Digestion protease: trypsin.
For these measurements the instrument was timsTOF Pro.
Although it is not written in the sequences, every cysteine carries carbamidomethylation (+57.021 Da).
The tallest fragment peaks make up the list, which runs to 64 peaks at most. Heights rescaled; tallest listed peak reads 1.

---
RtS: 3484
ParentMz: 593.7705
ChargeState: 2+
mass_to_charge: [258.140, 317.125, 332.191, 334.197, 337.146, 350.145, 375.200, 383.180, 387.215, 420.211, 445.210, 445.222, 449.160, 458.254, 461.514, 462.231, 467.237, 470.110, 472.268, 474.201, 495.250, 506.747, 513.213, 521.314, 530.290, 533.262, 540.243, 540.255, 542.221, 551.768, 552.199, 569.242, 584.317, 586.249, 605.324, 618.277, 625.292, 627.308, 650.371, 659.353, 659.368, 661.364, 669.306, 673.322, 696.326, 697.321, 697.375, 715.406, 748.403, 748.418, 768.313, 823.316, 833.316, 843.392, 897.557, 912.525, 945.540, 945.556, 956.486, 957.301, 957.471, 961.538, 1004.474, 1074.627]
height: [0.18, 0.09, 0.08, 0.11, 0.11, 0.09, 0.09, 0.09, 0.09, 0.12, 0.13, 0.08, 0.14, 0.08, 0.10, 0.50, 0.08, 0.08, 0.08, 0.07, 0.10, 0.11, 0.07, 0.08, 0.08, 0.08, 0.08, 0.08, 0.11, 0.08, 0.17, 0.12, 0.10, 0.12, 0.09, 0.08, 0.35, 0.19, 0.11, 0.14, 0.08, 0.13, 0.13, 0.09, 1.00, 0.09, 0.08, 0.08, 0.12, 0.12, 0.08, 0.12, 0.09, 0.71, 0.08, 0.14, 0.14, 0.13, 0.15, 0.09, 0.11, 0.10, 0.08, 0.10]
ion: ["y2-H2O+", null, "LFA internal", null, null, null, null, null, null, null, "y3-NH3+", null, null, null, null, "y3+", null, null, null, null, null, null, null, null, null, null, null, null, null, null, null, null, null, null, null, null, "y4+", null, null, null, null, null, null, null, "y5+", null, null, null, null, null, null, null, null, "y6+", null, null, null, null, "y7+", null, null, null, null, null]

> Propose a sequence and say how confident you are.
DDLFAYWEK
Chance of being right: 99%

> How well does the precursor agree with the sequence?
The calculated m/z comes out at 593.7744, for an error of -6.6 ppm.

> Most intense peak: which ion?
The ion at m/z 696.326 is y5+, corresponding to the last 5 residues (AYWEK), charge 1+.

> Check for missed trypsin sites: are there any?
Zero missed sites.

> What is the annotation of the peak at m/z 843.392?
m/z 843.392 is labelled y6+, which refers to the last 6 residues (FAYWEK), charge 1+.